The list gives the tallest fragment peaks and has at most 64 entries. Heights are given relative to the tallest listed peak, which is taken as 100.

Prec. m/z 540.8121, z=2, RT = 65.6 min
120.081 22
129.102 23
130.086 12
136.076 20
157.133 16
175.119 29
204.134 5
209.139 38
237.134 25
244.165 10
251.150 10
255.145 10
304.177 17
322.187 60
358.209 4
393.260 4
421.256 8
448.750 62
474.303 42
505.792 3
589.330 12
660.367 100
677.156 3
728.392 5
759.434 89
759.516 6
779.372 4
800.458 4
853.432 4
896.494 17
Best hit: ALHVADVSLR
Estimated confidence: 0.99
Next best: none close
Molecular formula: C47H81N15O14; Monoisotopic mass: 1079.6087 Da; Mass error: +0.8 ppm; Cleavages seen: 6 of 9; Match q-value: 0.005; Taxon: Homo sapiens; Observed mass: 1079.610 Da; Order not fixed by the main ion series: A1-L2, V7-L9
What each peak is: 157.133 is a2, 175.119 is y1, 209.139 is int. HV-CO, 237.134 is int. HV, 251.150 is int. LH, 304.177 is b3-H2O, 322.187 is b3, 358.209 is y3-NH3, 393.260 is a4, 421.256 is b4, 448.750 is y8^2+, 474.303 is y4, 589.330 is y5, 660.367 is y6, 759.434 is y7, 896.494 is y8

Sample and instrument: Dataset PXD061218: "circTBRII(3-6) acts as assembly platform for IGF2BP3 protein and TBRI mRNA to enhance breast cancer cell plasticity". The analysed material came from Homo sapiens. The sample: strain: MDA-MB-231; material: cell lysate; extract: RNA pull-down with biotinylated antisense probe, on-bead tryptic digest. Proteins were cut into peptides with trypsin. Tandem mass spectra were obtained on Orbitrap Exploris 480 by means of HCD fragmentation.